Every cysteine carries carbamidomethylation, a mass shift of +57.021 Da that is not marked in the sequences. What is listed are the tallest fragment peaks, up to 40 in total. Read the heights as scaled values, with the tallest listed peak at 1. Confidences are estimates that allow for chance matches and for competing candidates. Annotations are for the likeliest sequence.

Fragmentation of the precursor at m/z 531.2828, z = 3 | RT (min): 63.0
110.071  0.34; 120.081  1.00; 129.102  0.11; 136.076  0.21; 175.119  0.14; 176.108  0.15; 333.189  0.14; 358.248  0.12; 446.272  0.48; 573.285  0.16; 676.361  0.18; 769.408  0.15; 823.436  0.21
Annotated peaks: imm. F at 120.081; y1 at 175.119; y3 at 333.189; y4 at 446.272; b5 at 573.285; y6 at 676.361; b7 at 769.408; y7 at 823.436
Sequence: KVEESPVFTELSAR (prob. 90%)
Modifications: none
Chemical formula: C70H114N18O24
Theoretical neutral mass: 1590.8253 Da
Explained intensity: 73%
Cleavages seen: 6 of 13
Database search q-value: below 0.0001
Order not shown by the fragments: K1-S5, P6-V7, T9-E10, S12-A13

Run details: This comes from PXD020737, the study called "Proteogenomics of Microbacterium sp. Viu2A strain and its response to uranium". Sample origin: Microbacterium sp. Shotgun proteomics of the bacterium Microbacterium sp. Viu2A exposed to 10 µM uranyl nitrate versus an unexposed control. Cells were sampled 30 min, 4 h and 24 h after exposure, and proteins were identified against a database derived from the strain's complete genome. Proteins were digested with trypsin. Spectrometer: Q Exactive HF.